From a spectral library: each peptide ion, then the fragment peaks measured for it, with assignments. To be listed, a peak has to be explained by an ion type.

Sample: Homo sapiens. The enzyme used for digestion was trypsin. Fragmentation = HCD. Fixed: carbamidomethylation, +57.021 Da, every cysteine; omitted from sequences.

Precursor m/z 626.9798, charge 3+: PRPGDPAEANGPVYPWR
136.076 76 imm(Y)
141.102 11 internal PA-CO
155.082 15 internal PG
158.093 5 y1-NH3
159.092 10 imm(W)
169.097 8 internal PA
169.134 26 internal PV-CO
175.119 43 y1
186.088 5 internal AN
197.128 22 internal PV
229.629 6 y3^2
237.135 7 b2-NH3
254.162 22 b2
270.109 11 internal PGD
298.139 12 internal PAE
360.191 5 internal PVY
409.219 6 y6^2
410.701 6 b8^2
441.225 10 y3-NH3
458.251 83 y3
523.262 100 b5
620.318 7 b6
621.314 78 y4
691.352 24 b7
720.383 26 y5
792.395 5 a8
817.436 52 y6
820.394 28 b8
874.458 36 y7
891.433 11 b9
971.472 10 y8-NH3
988.497 14 y8
1005.479 14 b10
1042.512 6 y9-NH3
1062.488 6 b11
1171.553 10 y10-NH3
Confidence in the match: 99%

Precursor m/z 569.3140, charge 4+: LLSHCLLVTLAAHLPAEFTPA
169.097 5 y2-H2O
173.128 2 internal LS-CO
181.108 2 internal AH-CO
187.107 100 y2
187.143 3 internal TL-CO
197.102 1 internal SH-CO
199.180 3 a2
201.087 1 internal AE
201.124 2 internal LS
209.103 2 internal AH
215.139 1 internal TL
221.128 1 internal FT-CO
225.098 3 internal SH
227.175 2 b2
249.123 3 internal FT
251.150 2 internal HL
270.144 2 y3-H2O
280.140 2 internal AAH
288.155 1 y3
298.140 7 internal PAE
322.187 3 internal AHL
393.223 3 internal LAAH
411.225 1 internal LPAE
417.212 2 y4-H2O
445.209 2 internal PAEF
451.264 2 b4
498.209 1 internal LSHC
611.294 6 b5
724.381 7 b6
809.466 1 a7
837.464 6 b7
936.535 3 b8
1019.567 2 b9-H2O
1037.576 1 b9
1150.661 2 b10
1221.701 2 b11
1292.733 4 b12
Confidence in the match: 99%